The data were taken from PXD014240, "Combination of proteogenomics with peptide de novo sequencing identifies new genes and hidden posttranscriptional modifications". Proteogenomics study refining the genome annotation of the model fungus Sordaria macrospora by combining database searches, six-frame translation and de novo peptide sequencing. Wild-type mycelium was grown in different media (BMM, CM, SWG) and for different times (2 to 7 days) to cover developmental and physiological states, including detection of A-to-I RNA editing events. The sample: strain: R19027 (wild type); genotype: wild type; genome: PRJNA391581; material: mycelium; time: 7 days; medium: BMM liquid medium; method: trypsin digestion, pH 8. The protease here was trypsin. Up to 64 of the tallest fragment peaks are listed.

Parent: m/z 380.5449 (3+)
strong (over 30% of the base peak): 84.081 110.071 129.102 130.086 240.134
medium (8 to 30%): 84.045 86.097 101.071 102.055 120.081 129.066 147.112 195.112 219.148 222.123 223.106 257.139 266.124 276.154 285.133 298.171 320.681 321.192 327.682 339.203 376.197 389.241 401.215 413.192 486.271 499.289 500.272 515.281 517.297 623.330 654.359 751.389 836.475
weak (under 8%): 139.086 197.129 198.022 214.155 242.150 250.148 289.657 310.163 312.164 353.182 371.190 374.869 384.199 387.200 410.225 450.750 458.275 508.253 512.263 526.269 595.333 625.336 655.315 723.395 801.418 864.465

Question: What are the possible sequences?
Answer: (-17.03)-QKVFHQLEK, probability 99%

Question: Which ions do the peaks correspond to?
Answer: {"147.11": "y1", "276.15": "y2", "389.24": "y3", "517.30": "y4", "654.36": "y5", "327.68": "y5++", "801.42": "y6", "401.22": "y6++", "450.75": "y7++", "240.13": "b2", "339.20": "b3", "486.27": "b4", "623.33": "b5", "312.16": "b5++", "751.39": "b6", "376.20": "b6++", "864.47": "b7", "129.10": "y1-H2O", "130.09": "y1-NH3", "499.29": "y4-H2O", "500.27": "y4-NH3", "250.15": "y4-H2O++", "222.12": "b2-H2O", "223.11": "b2-NH3", "321.19": "b3-H2O", "84.05": "a1", "458.28": "a4", "595.33": "a5", "723.40": "a6", "836.48": "a7", "374.87": "prec-NH3+++", "214.16": "int QL-CO", "242.15": "int QL", "257.14": "int FH-CO", "266.12": "int HQ", "285.13": "int FH", "353.18": "int QLE-H2O", "371.19": "int QLE", "413.19": "int FHQ", "508.25": "int HQLE", "512.26": "int VFHQ", "84.08": "immonium K-NH3", "86.10": "immonium L/I", "101.07": "immonium Q", "102.06": "immonium E", "110.07": "immonium H", "120.08": "immonium F"}

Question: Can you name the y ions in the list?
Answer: y1, y2, y3, y4, y5, y6 and y7.

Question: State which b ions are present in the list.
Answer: b2, b3, b4, b5, b6 and b7.

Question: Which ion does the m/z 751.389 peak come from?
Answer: That's b6 at m/z 751.389, in other words the first 6 residues (QKVFHQ), charge 1+.

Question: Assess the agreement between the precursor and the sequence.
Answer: The mass error is -0.5 ppm, as the calculated m/z is 380.5451.